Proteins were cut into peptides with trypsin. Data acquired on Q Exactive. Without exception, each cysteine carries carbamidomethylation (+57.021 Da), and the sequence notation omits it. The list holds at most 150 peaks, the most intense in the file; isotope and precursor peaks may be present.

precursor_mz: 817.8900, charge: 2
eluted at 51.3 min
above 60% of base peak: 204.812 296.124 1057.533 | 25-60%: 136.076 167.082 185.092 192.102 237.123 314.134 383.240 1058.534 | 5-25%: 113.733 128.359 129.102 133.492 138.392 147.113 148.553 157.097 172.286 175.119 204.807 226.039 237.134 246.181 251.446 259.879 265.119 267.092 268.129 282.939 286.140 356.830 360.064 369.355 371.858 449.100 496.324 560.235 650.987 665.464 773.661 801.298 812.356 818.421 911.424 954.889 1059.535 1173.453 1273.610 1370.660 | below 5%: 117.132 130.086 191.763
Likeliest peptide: YTPSEPGDYEIHVK
How sure: firm, 99%
Other candidates: none close
Molecular formula: C74H107N17O25
Share of listed intensity explained: 55%
Bonds covered: 7 of 13
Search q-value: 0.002
Residues whose order the peaks leave open: Y1-T2, S4-E5, P6-E10
Peak labels:
| m/z | ion |
|---|---|
| 296.124 | int(PSE-H2O) |
| 1057.533 | y9 |
| 1058.534 | y9 isotope |
| 314.134 | int(PSE) |
| 237.123 | a2 |
| 136.076 | Y immonium |
| 383.240 | y3 |
| 1370.660 | y12 |
| 268.129 | int(TPS-H2O) |
| 147.113 | y1 |
| 1273.610 | y11 |
| 265.119 | b2 |
| 496.324 | y4 |
| 246.181 | y2 |
| 129.102 | y1-H2O |
| 1059.535 | y9 2nd isotope |
| 560.235 | b5-H2O |
| 286.140 | int(TPS) |
| 130.086 | y1-NH3 |